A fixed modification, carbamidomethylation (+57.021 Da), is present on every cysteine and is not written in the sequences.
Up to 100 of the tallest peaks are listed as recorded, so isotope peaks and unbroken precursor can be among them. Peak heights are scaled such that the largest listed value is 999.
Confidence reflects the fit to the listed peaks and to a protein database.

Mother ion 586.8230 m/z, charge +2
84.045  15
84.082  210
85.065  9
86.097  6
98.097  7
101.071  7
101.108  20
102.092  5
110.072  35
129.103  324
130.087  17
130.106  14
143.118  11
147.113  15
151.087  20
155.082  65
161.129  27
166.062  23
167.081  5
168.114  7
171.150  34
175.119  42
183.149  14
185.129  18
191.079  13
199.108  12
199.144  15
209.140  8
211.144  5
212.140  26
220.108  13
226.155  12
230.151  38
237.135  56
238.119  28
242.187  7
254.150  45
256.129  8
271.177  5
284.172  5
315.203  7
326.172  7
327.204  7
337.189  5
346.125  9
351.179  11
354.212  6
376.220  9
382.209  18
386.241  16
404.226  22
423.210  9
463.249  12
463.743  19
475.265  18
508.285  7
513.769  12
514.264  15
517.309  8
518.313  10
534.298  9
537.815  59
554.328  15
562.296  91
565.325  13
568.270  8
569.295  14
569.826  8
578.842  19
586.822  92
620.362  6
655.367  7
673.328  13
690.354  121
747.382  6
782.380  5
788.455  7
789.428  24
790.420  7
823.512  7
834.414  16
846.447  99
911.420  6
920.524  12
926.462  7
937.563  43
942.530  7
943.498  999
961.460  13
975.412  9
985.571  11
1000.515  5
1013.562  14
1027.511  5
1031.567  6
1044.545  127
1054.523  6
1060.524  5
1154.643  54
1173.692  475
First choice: KTPGVQSAGATR, almost certain, 99%
Modified residues: none
Mass error: +0.4 ppm
Matched intensity: 56%
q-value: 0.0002
From protein: Thermophilic serine proteinase (SRIMR7_31970, A0ABY3Z8Z8)
Organism: Streptomyces rimosus
Precursor neutral mass: 1171.631 Da
Assigned peaks: 84.045 = immonium Q-NH3 | 84.082 = immonium K-NH3 | 101.071 = immonium Q | 101.108 = a1 | 155.082 = internal-PG | 175.119 = y1 | 199.108 = internal-TP | 212.140 = b2-H2O | 230.151 = b2 | 238.119 = internal-TPG-H2O | 254.150 = internal-PGV | 256.129 = internal-TPG | 327.204 = b3 | 382.209 = internal-PGVQ | 404.226 = y4 | 463.249 = y10-H2O^2+ | 463.743 = y10-NH3^2+ | 475.265 = y5 | 513.769 = y11-H2O^2+ | 514.264 = y11-NH3^2+ | 562.296 = y6 | 586.822 = p^2+ | 673.328 = y7-NH3 | 690.354 = y7 | 789.428 = y8 | 846.447 = y9 | 943.498 = y10 | 1027.511 = y11-NH3 | 1044.545 = y11

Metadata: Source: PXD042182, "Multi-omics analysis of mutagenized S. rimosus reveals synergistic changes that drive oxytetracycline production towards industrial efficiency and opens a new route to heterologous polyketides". The sample is from Streptomyces rimosus subsp. rimosus. Sample conditions: material: cells. The sample was digested using trypsin. The peptides were measured on Q Exactive HF. Multiply charged fragments may be listed at their singly charged m/z, since the data were charge-deconvoluted.